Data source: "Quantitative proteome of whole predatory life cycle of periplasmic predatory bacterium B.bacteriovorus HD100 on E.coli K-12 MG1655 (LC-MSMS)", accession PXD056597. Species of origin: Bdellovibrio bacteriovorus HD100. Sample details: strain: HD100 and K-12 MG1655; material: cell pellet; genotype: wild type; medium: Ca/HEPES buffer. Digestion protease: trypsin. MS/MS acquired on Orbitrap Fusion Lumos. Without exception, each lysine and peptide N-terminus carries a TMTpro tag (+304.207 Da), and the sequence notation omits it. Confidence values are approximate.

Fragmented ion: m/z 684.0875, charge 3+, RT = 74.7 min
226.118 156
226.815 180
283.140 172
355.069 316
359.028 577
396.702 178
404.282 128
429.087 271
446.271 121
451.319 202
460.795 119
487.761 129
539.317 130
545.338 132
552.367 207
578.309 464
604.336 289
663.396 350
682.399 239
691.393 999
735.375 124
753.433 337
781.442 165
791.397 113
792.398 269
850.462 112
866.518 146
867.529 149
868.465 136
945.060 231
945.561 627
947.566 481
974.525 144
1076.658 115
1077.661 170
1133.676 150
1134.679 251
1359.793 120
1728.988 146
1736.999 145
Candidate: VTLVQGIDREIAK 90%
PTMs: only the fixed ones
Calculated mass: 2049.2443 Da
Error: -1.8 ppm
Explained intensity: 5%
Neutral mass: 2049.241 Da
Peak identities:
226.118 156 none
226.815 180 none
283.140 172 none
355.069 316 none
359.028 577 none
396.702 178 none
404.282 128 b_1
429.087 271 none
446.271 121 none
451.319 202 y_1
460.795 119 y_5++
487.761 129 none
539.317 130 none
545.338 132 none
552.367 207 none
578.309 464 none
604.336 289 none
663.396 350 none
682.399 239 none
691.393 999 none
735.375 124 none
753.433 337 none
781.442 165 none
791.397 113 none
792.398 269 none
850.462 112 none
866.518 146 none
867.529 149 none
868.465 136 none
945.060 231 none
945.561 627 none
947.566 481 none
974.525 144 none
1076.658 115 none
1077.661 170 none
1133.676 150 none
1134.679 251 none
1359.793 120 none
1728.988 146 none
1736.999 145 none
Probably mixed in: DTGLPQGPLIAHVIASR, charge 3, m/z 683.73; its peaks: 446.271 y_4; 545.338 y_5; 578.309 b_3; 682.399 y_6; 691.393 b_4; 753.433 y_7; 866.518 y_8; 1076.658 y_10; 1133.676 y_11